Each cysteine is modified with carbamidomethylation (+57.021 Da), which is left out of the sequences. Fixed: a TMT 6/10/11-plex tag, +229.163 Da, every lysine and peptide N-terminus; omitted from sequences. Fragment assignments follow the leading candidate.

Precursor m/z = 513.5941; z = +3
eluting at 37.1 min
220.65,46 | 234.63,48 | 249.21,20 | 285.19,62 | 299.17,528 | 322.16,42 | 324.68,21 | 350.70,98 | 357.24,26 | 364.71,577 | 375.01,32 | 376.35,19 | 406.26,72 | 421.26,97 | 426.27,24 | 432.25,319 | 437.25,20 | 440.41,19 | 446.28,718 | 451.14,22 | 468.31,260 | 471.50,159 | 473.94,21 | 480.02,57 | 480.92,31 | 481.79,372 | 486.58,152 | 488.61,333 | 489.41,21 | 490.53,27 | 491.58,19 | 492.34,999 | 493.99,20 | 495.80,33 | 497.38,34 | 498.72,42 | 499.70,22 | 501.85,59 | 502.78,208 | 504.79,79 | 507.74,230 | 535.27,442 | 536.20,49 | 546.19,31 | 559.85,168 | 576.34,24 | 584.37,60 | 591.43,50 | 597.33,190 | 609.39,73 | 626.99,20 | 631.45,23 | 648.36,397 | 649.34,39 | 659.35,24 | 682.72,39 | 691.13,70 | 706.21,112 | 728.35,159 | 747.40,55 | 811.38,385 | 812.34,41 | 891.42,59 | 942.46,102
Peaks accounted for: 446.28 b5++ | 364.71 b4++ | 299.17 b3++ | 535.27 y4 | 648.36 y5 | 811.38 y6 | 468.31 b2 | 507.74 parent-H2O+++ | 502.78 b6++ | 597.33 b3 | 559.85 b7++ | 471.50 y7++ | 728.35 b4 | 942.46 y7 | 421.26 y3 | 609.39 b8++ | 406.26 y6++ | 891.42 b5 | 234.63 b2++ | 322.16 y2 | 812.34 y6 13C | 649.34 y5 13C | 324.68 y5++
Matches:
  THEMYLNVM[Oxidation]R, probability 0.99
Elemental formula: C63[13C]4H108N17[15N]O19S2; Mass error: +1.3 ppm; Explained intensity: 58%; Cleavages seen: 7 of 9; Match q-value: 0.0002; Residues the ladder does not order: T1-H2, M9-R10

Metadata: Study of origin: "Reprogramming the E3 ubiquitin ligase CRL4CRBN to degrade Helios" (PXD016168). The sample under study is from Homo sapiens. Recorded for this sample: run type: fraction series; strain: Jurkat; material: cells; health: T-cell acute lymphoblastic leukemia cell line; time: 4 hours; tmt channels: vehicle (DMSO) x3, ALV1 1 µM, ALV2 1 µM; fraction: 7. Digestion: trypsin. Mass spectrometer: Orbitrap Fusion Lumos. Fragmentation method: CID. Fragment m/z values are accurate only to about 0.5.